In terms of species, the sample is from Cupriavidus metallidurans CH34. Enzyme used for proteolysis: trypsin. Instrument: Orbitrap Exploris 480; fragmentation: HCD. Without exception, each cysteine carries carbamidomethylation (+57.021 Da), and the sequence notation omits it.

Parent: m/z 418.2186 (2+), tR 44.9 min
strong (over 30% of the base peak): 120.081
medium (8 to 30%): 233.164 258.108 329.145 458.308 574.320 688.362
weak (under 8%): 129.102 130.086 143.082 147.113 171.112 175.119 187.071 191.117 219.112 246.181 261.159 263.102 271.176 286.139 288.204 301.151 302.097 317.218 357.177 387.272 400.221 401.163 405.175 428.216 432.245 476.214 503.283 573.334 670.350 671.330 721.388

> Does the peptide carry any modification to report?
No modifications to list.

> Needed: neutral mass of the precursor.
834.423 Da, where the mass equals 2 times (m/z − 1.00728).

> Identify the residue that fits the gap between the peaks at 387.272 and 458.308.
The step is 71.036; alanine (A) has residue mass 71.037 and matches it.

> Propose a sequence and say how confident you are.
- FDDALVR [95%]

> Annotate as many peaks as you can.
120.081 (imm. F); 175.119 (y(1)); 187.071 (int DA); 263.102 (b(2)); 302.097 (int DDA); 387.272 (y(3)); 458.308 (y(4)); 573.334 (y(5)); 670.350 (y(6)-H2O); 671.330 (y(6)-NH3); 688.362 (y(6))

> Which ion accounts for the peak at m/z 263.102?
The peak at m/z 263.102 is assigned to b(2), which represents the first 2 residues (FD), charge 1+.

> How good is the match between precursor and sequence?
Calculated m/z 418.2191 implies an error of -1.1 ppm.